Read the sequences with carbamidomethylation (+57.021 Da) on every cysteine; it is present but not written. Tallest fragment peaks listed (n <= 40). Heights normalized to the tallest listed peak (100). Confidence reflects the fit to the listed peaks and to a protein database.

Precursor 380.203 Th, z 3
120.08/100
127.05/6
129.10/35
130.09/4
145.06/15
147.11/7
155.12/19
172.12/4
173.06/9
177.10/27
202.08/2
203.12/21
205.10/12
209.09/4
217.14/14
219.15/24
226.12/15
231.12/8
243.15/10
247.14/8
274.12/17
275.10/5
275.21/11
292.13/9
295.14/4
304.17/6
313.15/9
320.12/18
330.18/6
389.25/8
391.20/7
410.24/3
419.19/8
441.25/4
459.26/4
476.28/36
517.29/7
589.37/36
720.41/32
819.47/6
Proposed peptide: N(deam)GFVMLSNKK (prob. 98%)
Mods: deamidation on N1; Chemical formula: C50H83N13O15S; Intensity explained: 82%; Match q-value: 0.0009; From protein: Vitamin K-dependent protein S (PROS1, P07225); Neutral mass: 1137.587 Da; Residues whose order the peaks leave open: N1-G2
Peak assignments:
F immonium: 120.08
y5: 589.37
y4: 476.28
y1-18: 129.10
y6: 720.41
internal GF-28: 177.10
internal FV-28: 219.15
internal VM-28: 203.12
b3: 320.12
a2: 145.06
internal GF: 205.10
y2: 275.21
internal NK: 243.15
a3: 292.13
b2: 173.06
internal FV: 247.14
b4: 419.19
y3: 389.25
internal VM: 231.12
a4: 391.20
y1: 147.11
internal GFV: 304.17
y7: 819.47
internal SNK: 330.18
y4-17: 459.26
y1-17: 130.09
y7^2: 410.24
internal SN: 202.08

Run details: The sample was prepared from Homo sapiens. Recorded for this sample: material: serum; clinical group: HLA-conferred type 1 diabetes risk. The digestion used trypsin. The peptide ions were fragmented by HCD; the mass spectrometer was Q Exactive HF.